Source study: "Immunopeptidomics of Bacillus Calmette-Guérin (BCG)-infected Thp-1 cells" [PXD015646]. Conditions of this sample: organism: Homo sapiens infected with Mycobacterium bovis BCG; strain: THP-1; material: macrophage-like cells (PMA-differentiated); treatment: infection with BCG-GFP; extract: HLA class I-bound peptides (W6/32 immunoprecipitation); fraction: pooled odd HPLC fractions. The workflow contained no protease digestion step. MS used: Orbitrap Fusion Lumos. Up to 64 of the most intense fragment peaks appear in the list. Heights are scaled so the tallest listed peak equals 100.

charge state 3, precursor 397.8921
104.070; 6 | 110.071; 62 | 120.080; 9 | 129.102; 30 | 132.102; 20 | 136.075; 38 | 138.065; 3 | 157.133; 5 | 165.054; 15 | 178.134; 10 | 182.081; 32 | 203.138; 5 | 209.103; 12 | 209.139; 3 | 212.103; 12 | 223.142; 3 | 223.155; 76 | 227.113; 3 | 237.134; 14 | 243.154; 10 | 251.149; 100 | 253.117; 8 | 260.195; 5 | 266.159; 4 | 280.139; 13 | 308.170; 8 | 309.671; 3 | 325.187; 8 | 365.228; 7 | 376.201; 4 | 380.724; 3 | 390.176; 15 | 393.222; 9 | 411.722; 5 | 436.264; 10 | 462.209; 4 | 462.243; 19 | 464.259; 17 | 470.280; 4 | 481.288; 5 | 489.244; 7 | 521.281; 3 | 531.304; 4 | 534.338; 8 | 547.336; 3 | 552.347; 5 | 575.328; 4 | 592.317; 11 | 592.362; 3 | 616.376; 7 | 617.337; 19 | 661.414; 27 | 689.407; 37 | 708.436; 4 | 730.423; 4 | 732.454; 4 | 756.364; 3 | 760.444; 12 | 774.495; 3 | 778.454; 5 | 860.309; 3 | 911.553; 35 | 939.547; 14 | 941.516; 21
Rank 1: HLPNIKVHAY
Posterior probability: 0.99
Could also be: none close
Modifications: none
Elemental formula: C56H86N16O13
Share of listed intensity explained: 67%
Bond coverage: 7 of 9
Neutral mass: 1190.654 Da
Order not shown by the fragments: H1-L2, P3-N4
Fragment annotation:
immonium H: 110.071
immonium Y: 136.075
y1: 182.081
HA internal: 209.103
VH-CO internal: 209.139
PN internal: 212.103
a2: 223.155
VH internal: 237.134
b2: 251.149
y2: 253.117
VHA internal: 308.170
LPN internal: 325.187
KVH internal: 365.228
y3: 390.176
KVHA internal: 436.264
b4: 462.243
b8 2+: 470.280
y4: 489.244
a5: 547.336
PNIKV internal: 552.347
b5: 575.328
y5: 617.337
PNIKVH internal: 689.407
y6: 730.423
a8: 911.553
b8: 939.547
y8: 941.516